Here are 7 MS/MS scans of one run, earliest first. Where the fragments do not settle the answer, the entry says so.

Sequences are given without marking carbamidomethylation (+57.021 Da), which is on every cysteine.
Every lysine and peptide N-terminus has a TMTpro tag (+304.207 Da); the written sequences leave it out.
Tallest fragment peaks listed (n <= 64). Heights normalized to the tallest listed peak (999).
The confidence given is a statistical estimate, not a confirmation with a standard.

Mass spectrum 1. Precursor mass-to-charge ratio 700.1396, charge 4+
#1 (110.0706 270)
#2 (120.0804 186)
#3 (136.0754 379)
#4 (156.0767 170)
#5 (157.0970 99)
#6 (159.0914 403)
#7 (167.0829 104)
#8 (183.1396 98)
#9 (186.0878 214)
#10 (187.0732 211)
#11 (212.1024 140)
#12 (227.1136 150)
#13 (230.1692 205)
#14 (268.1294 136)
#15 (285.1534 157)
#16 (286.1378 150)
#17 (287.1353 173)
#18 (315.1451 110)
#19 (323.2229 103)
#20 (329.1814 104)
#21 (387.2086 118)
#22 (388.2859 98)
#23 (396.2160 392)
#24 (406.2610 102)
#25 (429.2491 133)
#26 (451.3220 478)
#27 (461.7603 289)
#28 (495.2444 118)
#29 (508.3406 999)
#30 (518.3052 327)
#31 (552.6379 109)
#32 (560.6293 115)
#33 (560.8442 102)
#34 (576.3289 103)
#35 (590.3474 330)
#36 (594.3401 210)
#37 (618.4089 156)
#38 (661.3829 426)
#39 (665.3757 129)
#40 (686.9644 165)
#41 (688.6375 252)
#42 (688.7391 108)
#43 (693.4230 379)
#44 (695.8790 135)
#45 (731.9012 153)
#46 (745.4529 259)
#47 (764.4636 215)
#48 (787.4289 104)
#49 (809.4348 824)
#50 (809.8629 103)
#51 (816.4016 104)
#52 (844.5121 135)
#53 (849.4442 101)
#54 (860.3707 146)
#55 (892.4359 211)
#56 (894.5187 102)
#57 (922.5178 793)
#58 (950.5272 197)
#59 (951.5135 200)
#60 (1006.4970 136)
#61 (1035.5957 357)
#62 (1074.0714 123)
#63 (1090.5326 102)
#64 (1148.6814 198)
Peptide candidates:
* TSTASGLLLWQGVEVGEAGQGK picked at isotope +1, probability 0.99
Calculated monoisotopic mass: 2795.5315 Da | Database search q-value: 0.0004 | Protein match: Basement membrane-specific heparan sulfate proteoglycan core protein (HSPG2, P98160)
Matched peaks: 159.0914 imm. W, 268.1294 int(GVE-H2O), 286.1378 int(GVE), 329.1814 int(ASGL), 406.2610 b1, 451.3220 y1, 508.3406 y2, 576.3289 b3-H2O, 594.3401 b3, 665.3757 b4, 693.4230 y4, 731.9012 y12++, 764.4636 y5, 809.4348 b6, 894.5187 a7, 922.5178 b7, 950.5272 y7, 1035.5957 b8, 1148.6814 b9

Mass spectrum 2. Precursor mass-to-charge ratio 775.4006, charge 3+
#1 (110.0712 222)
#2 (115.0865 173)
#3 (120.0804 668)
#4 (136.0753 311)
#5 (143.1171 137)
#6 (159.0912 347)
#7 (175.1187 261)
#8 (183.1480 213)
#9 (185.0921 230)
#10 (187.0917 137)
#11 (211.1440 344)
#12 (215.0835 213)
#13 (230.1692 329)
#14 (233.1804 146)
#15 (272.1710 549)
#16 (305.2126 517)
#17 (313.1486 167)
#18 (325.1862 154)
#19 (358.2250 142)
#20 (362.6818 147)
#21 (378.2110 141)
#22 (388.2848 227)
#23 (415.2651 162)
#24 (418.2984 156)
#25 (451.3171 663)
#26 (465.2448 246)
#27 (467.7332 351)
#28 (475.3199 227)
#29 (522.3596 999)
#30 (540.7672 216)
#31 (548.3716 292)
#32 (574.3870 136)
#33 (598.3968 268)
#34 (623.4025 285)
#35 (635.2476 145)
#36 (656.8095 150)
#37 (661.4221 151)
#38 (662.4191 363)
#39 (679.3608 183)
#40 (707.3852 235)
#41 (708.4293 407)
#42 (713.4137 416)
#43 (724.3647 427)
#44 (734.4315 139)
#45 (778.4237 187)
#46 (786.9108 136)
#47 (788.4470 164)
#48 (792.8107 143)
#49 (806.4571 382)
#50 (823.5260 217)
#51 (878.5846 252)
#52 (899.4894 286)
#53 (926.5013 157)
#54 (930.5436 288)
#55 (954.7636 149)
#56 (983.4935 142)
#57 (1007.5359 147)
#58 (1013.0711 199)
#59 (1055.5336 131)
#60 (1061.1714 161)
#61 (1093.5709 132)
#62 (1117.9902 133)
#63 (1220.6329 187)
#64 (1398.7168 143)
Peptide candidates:
* CTTGIDGAMTIWDFK, probability 0.85
Calculated monoisotopic mass: 2323.1838 Da | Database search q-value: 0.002 | Protein match: Actin-related protein 2/3 complex subunit 1A (ARPC1A, Q92747)
Matched peaks: 120.0804 imm. F, 159.0912 imm. W, 305.2126 cleaved tag, 451.3171 y1, 465.2448 b1, 598.3968 y2, 713.4137 y3, 724.3647 b4, 899.4894 y4

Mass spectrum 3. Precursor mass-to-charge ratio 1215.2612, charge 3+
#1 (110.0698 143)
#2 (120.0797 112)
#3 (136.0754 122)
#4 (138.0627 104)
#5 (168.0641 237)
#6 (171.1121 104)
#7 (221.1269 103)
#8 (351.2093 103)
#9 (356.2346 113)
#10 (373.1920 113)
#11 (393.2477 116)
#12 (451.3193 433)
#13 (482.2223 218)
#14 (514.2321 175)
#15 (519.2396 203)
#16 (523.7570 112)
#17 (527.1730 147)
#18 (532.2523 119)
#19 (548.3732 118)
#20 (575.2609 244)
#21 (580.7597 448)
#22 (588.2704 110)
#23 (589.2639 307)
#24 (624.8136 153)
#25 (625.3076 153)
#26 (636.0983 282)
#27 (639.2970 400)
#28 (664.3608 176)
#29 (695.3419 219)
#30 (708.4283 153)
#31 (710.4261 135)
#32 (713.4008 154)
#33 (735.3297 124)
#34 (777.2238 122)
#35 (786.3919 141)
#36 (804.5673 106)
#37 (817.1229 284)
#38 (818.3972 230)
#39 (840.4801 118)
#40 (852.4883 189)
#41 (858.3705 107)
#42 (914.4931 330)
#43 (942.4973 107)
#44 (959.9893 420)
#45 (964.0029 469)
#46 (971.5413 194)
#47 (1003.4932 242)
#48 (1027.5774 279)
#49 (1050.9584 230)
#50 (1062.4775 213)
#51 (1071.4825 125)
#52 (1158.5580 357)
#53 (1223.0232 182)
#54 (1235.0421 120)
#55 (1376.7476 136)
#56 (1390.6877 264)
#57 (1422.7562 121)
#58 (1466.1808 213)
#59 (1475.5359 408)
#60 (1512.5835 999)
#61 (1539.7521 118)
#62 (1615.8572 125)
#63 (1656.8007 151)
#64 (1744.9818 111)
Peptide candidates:
* MIDCHTDVILCMSFNTDGSLLTTTCK picked at isotope +2, probability 0.75
Matched peaks: 110.0698 imm. H, 120.0797 imm. F, 451.3193 y1, 589.2639 b7++, 664.3608 b3, 695.3419 b9++, 914.4931 y5, 1027.5774 y6, 1062.4775 b15-H2O++, 1071.4825 b15++

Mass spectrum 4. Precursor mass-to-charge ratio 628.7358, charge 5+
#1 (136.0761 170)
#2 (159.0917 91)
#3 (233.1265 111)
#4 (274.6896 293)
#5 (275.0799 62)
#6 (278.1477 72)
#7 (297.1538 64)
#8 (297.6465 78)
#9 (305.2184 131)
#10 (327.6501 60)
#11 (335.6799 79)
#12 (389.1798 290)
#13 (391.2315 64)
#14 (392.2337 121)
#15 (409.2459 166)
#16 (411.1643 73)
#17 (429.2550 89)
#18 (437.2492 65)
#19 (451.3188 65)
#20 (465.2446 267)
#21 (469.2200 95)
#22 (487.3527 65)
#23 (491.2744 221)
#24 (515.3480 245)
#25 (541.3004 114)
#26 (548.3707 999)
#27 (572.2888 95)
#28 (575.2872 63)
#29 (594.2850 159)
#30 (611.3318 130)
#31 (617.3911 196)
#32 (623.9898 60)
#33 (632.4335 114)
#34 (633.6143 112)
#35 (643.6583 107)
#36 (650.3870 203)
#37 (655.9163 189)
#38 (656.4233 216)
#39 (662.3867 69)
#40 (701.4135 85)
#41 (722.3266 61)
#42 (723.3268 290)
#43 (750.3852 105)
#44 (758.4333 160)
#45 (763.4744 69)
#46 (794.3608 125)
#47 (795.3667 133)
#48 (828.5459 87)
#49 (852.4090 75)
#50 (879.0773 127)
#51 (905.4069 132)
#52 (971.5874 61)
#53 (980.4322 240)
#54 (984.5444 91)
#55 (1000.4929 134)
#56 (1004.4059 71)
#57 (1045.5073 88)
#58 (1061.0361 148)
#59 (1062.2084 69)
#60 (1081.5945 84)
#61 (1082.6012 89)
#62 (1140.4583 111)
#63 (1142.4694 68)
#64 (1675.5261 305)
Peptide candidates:
* CEEAGECPYQVSLPPLTIQLPK picked at isotope +2, probability 0.90
Calculated monoisotopic mass: 3136.6434 Da | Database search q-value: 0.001 | Protein match: Fibroleukin (FGL2, Q14314)
Matched peaks: 136.0761 imm. Y, 274.6896 y2++, 389.1798 int(PYQ), 409.2459 int(PPLT), 437.2492 a1, 451.3188 y1, 465.2446 b1, 548.3707 y2, 594.2850 b2, 650.3870 int(PPLTIQ), 655.9163 y9++, 656.4233 y9++ 13C, 723.3268 b3, 794.3608 b4, 795.3667 b4 13C, 980.4322 b6, 1140.4583 b7

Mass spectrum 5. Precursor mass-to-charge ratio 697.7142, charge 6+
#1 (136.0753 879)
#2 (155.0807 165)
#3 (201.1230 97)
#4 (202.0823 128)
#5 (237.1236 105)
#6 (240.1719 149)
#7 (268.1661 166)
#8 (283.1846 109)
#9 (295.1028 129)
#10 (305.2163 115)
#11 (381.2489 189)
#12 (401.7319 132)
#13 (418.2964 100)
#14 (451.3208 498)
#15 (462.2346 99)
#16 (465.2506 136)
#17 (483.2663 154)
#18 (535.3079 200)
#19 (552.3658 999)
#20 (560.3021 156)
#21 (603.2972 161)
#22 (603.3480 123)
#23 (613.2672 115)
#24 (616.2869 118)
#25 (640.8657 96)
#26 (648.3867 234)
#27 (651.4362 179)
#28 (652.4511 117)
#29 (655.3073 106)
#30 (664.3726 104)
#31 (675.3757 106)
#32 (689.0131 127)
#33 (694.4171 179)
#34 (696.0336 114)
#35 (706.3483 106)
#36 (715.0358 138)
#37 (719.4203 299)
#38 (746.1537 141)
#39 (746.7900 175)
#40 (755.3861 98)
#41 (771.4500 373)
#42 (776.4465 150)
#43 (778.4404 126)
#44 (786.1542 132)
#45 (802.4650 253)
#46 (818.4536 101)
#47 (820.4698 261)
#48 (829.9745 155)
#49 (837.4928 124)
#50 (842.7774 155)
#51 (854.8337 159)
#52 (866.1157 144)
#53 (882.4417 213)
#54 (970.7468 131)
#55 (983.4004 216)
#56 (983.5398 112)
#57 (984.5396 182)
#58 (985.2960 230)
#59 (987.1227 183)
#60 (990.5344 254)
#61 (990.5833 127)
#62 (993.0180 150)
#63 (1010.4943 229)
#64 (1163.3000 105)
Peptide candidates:
* TELATYPGIIVSNICPGPVQSNIVENSLAGEVTK picked at isotope +2, probability 0.85
Calculated monoisotopic mass: 4178.2430 Da | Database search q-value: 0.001 | Protein match: Dehydrogenase/reductase SDR family member 7 (DHRS7, Q9Y394)
Matched peaks: 136.0753 imm. Y, 268.1661 int(PGI), 381.2489 int(PGII), 451.3208 y1, 535.3079 b2, 552.3658 y2, 603.3480 y9-NH3++, 648.3867 b3, 651.4362 y3, 719.4203 b4, 802.4650 b5-H2O, 820.4698 b5, 837.4928 y5, 983.5398 b6, 984.5396 b6 13C

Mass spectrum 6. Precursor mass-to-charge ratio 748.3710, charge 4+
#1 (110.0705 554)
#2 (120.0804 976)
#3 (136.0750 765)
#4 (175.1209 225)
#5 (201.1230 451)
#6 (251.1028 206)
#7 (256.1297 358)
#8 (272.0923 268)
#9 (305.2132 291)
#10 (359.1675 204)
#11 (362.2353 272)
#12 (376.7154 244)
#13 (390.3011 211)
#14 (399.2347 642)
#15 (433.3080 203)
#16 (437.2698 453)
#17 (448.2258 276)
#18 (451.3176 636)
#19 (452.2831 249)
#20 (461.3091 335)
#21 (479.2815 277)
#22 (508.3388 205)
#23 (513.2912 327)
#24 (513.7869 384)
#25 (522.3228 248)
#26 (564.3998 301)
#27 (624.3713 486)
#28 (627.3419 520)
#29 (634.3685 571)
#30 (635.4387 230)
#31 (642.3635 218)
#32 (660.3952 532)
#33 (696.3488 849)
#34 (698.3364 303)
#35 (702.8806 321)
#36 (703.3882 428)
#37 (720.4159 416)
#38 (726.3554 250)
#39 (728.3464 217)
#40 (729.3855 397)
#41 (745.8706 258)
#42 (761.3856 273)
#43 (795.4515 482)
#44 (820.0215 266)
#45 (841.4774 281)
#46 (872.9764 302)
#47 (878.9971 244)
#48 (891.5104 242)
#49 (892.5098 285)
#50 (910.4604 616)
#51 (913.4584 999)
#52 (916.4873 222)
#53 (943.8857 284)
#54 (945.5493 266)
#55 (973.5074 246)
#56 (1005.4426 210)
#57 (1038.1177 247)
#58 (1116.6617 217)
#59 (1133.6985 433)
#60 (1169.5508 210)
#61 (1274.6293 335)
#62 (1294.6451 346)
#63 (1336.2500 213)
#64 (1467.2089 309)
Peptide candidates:
* GVYSSDVFDIFPGTYQTLEM(ox)FPR picked at isotope +1, probability 0.40
* GVYSSDVFDIFP(ox)GTYQTLEMFPR picked at isotope +1, probability 0.15
Matched peaks for the first candidate: 120.0804 imm. F, 136.0750 imm. Y, 175.1209 y1, 256.1297 int(PGT), 362.2353 b1, 433.3080 a2, 461.3091 b2, 624.3713 b3, 728.3464 y12++, 913.4584 b6, 1274.6293 b9, 1294.6451 y11-CH4SO

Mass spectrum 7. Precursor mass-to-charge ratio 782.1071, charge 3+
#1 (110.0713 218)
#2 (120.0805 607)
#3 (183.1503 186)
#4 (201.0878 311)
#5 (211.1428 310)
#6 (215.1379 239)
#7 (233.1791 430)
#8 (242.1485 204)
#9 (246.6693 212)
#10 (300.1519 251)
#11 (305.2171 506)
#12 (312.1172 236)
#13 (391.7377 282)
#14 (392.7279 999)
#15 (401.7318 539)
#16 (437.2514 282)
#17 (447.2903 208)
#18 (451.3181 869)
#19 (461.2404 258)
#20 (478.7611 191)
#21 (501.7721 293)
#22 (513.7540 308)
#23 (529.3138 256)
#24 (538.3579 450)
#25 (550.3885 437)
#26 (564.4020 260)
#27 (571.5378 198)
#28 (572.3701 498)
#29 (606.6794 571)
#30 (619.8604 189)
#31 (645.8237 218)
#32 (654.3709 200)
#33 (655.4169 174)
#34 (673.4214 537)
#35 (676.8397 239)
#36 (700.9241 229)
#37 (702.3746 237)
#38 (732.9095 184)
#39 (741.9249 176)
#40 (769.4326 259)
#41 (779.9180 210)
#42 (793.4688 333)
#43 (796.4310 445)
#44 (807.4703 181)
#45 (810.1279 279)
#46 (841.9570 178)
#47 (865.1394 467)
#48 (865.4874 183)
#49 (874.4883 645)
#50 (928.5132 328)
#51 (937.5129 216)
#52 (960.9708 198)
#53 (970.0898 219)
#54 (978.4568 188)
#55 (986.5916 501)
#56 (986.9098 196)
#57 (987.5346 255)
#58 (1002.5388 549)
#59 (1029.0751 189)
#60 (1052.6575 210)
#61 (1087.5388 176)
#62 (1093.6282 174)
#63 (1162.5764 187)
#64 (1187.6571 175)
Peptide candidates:
* GPLTEAELALFDPFSK picked at isotope +1, probability 0.90
Calculated monoisotopic mass: 2342.3019 Da | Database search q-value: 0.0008 | Protein match: Sorting nexin-15 (SNX15, Q9NRS6)
Matched peaks: 120.0805 imm. F, 391.7377 y4++, 451.3181 y1, 572.3701 b3, 673.4214 b4, 1002.5388 b7

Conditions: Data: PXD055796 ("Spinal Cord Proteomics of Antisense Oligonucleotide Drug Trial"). The specimen is from Homo sapiens. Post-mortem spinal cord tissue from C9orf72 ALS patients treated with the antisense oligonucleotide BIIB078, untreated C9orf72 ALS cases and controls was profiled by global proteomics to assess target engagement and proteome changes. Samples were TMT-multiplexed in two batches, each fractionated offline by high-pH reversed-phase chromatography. The enzyme used for digestion was trypsin. Instrument: Orbitrap Astral, HCD.